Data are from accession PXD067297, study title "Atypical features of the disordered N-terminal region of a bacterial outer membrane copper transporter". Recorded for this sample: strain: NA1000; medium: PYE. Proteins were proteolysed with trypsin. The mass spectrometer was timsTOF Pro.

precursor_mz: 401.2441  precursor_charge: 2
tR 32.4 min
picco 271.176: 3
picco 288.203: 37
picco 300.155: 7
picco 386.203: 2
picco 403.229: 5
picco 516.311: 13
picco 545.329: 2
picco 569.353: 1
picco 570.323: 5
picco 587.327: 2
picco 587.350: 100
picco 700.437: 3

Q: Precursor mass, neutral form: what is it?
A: A neutral mass of 800.474 Da follows from (m/z − 1.00728) × 2.

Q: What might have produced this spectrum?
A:
- TIALDLR - confident

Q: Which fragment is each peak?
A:
y2-NH3	271.176
y2	288.203
int ALD	300.155
y3-NH3	386.203
y3	403.229
y4	516.311
y5-NH3	570.323
y5	587.350
y6	700.437

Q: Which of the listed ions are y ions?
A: y2, y3, y4, y5 and y6.

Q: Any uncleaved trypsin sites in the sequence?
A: None present.

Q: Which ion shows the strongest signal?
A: The ion at m/z 587.350 is y5, corresponding to the last 5 residues (ALDLR), charge 1+.